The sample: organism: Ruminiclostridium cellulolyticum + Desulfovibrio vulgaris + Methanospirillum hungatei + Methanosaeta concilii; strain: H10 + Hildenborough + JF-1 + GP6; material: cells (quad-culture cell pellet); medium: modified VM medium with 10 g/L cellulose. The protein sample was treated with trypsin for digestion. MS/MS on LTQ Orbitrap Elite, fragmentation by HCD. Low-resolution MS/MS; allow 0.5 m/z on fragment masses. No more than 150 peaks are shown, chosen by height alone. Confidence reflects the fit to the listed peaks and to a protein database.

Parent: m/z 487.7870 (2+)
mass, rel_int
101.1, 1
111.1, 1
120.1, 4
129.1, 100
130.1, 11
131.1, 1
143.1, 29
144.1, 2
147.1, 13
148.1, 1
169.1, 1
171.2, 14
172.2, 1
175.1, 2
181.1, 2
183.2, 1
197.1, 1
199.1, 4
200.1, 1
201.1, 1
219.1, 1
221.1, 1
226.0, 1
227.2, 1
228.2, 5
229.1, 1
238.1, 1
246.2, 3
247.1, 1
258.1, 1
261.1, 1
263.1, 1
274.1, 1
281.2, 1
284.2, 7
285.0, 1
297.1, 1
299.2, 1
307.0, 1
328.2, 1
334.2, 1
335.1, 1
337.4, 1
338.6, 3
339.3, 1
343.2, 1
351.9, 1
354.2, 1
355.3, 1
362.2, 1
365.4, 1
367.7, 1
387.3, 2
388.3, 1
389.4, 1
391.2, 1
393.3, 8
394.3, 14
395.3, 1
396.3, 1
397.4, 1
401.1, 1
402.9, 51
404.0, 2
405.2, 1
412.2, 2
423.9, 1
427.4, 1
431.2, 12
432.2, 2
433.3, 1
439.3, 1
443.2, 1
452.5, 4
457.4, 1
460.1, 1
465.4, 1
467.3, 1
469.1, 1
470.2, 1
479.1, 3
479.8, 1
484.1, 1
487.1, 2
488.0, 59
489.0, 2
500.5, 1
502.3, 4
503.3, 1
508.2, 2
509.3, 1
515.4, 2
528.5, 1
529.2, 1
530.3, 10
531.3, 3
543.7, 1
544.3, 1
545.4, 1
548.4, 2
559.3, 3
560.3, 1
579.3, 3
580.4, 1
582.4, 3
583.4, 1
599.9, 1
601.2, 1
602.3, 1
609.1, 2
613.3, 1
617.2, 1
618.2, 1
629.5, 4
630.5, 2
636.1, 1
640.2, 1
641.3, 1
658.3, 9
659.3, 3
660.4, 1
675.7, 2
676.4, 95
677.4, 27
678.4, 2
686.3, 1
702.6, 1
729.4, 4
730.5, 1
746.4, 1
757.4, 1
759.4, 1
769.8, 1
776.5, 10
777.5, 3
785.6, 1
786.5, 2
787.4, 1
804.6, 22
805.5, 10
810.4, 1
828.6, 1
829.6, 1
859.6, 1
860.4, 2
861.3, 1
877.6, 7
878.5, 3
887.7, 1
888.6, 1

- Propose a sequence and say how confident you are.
  AVKPADFVK
Chance of being right: 0.99

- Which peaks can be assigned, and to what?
  120.1 (imm. F), 129.1 (y1-H2O), 143.1 (a2), 147.1 (y1), 171.2 (b2), 228.2 (y2-H2O), 246.2 (y2), 393.3 (y3), 402.9 (y7 2+), 452.5 (y8 2+), 508.2 (y4), 509.3 (y4 M+1), 579.3 (y5), 580.4 (y5 M+1), 582.4 (b6), 583.4 (b6 M+1), 658.3 (y6-H2O), 659.3 (y6-H2O M+1), 676.4 (y6), 677.4 (y6 M+1), 729.4 (b7), 730.5 (b7 M+1), 804.6 (y7), 805.5 (y7 M+1)